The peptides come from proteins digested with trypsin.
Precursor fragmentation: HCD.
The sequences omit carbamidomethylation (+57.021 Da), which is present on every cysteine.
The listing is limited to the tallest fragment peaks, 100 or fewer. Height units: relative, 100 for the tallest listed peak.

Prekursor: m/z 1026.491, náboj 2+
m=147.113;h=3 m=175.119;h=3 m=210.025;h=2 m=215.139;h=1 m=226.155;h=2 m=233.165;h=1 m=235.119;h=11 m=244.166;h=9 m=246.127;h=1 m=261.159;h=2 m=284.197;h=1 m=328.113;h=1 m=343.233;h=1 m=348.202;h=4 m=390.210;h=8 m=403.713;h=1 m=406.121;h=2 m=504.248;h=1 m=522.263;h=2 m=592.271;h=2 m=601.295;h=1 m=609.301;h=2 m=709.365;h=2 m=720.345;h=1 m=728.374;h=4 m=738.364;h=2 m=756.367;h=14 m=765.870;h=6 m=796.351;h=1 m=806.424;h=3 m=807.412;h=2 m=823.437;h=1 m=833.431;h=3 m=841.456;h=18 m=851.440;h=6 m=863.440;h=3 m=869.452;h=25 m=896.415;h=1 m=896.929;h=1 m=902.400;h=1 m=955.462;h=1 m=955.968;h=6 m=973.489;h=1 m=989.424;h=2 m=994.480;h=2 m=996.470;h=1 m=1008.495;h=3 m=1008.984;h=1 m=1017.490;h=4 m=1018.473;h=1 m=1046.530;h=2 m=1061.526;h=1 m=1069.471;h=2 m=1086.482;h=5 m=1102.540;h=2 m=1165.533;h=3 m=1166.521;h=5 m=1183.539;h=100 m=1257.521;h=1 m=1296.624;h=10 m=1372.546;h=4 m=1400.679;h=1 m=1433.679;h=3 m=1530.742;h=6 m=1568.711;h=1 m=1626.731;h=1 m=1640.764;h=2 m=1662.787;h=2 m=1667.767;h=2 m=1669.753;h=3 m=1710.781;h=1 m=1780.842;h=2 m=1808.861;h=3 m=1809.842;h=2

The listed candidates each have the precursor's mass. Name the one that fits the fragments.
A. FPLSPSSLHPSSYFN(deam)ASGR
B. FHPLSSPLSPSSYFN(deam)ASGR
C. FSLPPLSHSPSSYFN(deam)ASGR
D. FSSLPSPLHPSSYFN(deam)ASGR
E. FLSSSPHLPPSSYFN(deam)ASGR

Answer: E

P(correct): 99%
What each peak is: y11 1183.539, b8 869.452, a8 841.456, b7 756.367, internal PH 235.119, y12 1296.624, y4 390.210, y14 1530.742, b8-H2O 851.440, y14 2+ 765.870, y10 1086.482, y11-NH3 1166.521, a7 728.374, parent-H2O 2+ 1017.490, internal PHL 348.202, y11-H2O 1165.533, y1 175.119, y13 1433.679, y9 989.424, b7-H2O 738.364, b15 1662.787, y10-NH3 1069.471, y11 2+ 592.271, b5 522.263, b2 261.159, b5-H2O 504.248, y17 2+ 896.415, a2 233.165, y8 902.400, b13 1400.679, b6-H2O 601.295